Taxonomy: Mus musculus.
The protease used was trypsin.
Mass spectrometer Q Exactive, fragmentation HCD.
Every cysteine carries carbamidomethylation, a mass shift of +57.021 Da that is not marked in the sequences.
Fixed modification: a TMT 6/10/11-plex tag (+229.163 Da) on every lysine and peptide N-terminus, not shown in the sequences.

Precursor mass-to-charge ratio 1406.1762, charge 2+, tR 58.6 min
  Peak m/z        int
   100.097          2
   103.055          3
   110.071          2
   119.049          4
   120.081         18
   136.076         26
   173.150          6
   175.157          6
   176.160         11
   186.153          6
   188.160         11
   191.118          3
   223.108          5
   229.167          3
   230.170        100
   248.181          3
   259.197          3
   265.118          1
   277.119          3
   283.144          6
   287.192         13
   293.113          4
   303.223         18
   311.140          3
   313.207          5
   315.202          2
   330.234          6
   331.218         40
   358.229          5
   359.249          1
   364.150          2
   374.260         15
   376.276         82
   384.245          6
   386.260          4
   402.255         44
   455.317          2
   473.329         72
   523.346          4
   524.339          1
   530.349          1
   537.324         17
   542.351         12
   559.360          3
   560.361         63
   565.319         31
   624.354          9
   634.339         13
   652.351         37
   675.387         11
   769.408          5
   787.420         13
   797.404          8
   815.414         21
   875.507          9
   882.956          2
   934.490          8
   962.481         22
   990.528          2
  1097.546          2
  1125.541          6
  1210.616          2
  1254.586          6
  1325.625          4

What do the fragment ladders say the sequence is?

Precursor record: m/z 1406.1762 | charge 2+ | neutral mass 2810.338 Da.

y ladder, starting at 19.018 for water plus a proton, read from the C-terminus:
y1 376.276: +357.258 = K(+229.16)
y2 473.329: +97.053 = P
y3 560.361: +87.032 = S
y4 675.387: +115.026 = D
y6 875.507: +200.120 = a gap that could be L/I + S, or T + V
y7 990.528: +115.021 = D
y9 1210.616: +220.088 = a gap that could be G + Y
From the last y ion up to MH+: 1600.73 = residues not identified by this step

b ladder (N-terminus first), start = proton (1.007):
b1 331.218: +330.211 = T with the terminal +229.16
b2 402.255: +71.037 = A
b3 565.319: +163.064 = Y
b4 652.351: +87.032 = S
b5 815.414: +163.063 = Y
b6 962.481: +147.067 = F
b7 1125.541: +163.060 = Y
b8 1254.586: +129.045 = E
b9 1325.625: +71.039 = A

The complement of y 1210.616 lies 276.11 from b 1325.625: a gap that could be E + F

Sequence with mass gaps: TAYSYFYEA<gap 276.11><gap 220.088>D<gap 200.120>DSPK.

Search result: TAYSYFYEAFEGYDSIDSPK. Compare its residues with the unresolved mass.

The gap of 276.11 is FE, calculated 276.111.
The gap of 220.088 is GY, calculated 220.085.
The gap of 200.120 is SI, calculated 200.116.
Its calculated mass is 2810.337 Da, and the precursor gives 2810.338.

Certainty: firm, 99%
Marked peaks:
imm(F): 120.081
imm(Y): 136.076
cleaved tag: 230.170
internal YE-CO: 265.118
internal FE: 277.119
internal YF-CO: 283.144
internal YE: 293.113
a1: 303.223
internal YF: 311.140
b1: 331.218
y1-NH3: 359.249
internal YEA: 364.150
a2: 374.260
y1: 376.276
b2-H2O: 384.245
b2: 402.255
y2-H2O: 455.317
y2: 473.329
a3: 537.324
y3-H2O: 542.351
y3: 560.361
b3: 565.319
a4: 624.354
b4-H2O: 634.339
b4: 652.351
y4: 675.387
a5: 787.420
b5-H2O: 797.404
b5: 815.414
y6: 875.507
a6: 934.490
b6: 962.481
y7: 990.528
a7: 1097.546
b7: 1125.541
y9: 1210.616
b8: 1254.586
b9: 1325.625